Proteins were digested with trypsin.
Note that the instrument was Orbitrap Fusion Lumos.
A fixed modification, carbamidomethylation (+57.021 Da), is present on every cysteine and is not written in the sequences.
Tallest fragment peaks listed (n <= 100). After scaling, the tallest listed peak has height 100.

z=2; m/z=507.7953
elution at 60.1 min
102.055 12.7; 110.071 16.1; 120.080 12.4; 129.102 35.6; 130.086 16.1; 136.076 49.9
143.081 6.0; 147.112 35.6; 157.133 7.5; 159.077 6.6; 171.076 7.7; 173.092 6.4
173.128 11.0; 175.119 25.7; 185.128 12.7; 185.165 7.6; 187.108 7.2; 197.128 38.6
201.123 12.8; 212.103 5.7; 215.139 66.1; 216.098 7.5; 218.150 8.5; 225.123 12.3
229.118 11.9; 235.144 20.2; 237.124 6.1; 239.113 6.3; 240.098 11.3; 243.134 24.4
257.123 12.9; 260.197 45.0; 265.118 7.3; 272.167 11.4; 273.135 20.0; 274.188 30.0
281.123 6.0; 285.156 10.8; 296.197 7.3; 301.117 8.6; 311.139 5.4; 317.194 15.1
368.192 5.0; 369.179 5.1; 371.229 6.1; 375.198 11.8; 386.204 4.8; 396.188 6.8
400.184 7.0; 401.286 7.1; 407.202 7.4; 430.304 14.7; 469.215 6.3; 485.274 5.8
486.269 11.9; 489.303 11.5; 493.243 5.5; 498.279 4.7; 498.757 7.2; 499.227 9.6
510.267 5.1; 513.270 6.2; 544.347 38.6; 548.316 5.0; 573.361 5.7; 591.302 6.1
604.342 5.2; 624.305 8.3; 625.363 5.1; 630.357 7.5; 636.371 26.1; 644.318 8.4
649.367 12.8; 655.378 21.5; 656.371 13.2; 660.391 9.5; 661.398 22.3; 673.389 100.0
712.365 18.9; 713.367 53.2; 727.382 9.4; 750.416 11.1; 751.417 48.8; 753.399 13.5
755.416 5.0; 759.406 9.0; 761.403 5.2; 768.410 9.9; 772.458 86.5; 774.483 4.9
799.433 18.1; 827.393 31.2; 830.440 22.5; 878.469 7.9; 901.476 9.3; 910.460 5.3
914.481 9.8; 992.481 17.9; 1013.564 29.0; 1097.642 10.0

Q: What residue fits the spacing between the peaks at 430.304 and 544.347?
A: The gap amounts to 114.043; the matching residue is asparagine (N) at residue mass 114.043.

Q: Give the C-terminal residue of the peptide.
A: Lysine, K.

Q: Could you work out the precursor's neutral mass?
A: 1013.576 Da, which is the difference m/z − 1.00728 multiplied by 2.

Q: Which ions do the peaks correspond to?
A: 673.389 -> y6, 772.458 -> y7, 215.139 -> a2, 260.197 -> y2, 544.347 -> y5, 129.102 -> y1-18, 147.112 -> y1, 243.134 -> b2, 655.378 -> y6-18, 130.086 -> y1-17, 430.304 -> y4, 102.055 -> a1, 225.123 -> b2-18, 285.156 -> int NGI, 301.117 -> int ENG, 624.305 -> b6-18, 400.184 -> int VENG

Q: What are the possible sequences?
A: ELVENGIIK
Certainty: high

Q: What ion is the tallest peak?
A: For m/z 673.389, the assignment is y6: the last 6 residues (ENGIIK), charge 1+.

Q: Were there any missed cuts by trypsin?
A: No missed sites.

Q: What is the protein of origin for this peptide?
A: Uncharacterized protein (g.40599, A0A1B6EZJ4, Cuerna arida), residues 304 to 312.